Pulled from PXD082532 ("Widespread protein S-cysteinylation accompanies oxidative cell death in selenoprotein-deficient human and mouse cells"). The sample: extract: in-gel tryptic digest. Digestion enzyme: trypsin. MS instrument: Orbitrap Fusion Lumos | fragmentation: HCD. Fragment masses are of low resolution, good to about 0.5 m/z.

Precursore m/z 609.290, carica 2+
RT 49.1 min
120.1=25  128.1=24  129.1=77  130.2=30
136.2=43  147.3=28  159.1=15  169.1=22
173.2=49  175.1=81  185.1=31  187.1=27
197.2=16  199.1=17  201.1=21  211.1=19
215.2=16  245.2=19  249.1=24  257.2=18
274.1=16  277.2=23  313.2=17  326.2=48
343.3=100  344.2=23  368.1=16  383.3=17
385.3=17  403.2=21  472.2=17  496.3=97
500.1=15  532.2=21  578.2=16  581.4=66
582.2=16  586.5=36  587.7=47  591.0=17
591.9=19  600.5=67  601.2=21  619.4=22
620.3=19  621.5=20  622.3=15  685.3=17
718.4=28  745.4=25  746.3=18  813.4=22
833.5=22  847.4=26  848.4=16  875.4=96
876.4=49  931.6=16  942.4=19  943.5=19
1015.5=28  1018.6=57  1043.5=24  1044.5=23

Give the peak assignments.
y1 175.1; y3 343.3; y5 619.4; y6 718.4; y7 833.5; b2 385.3; b3 500.1; b6 875.4; b8 1043.5; b2-NH3 368.1; b4-H2O 581.4; a1 201.1; y4 or a3 472.2; precursor-H2O(2+) 600.5; imm. F 120.1; b4-H2O isotope 582.2; b6 isotope 876.4

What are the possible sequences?
* C[+125.0477]RDVFEPAR (high, 99%)

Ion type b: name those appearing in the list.
b2, b3, b6 and b8.

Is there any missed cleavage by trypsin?
Yes; the enzyme missed 1, after R2.

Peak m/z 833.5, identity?
m/z: 833.5 | Ion: y7 | Description: the last 7 residues (DVFEPAR), charge 1+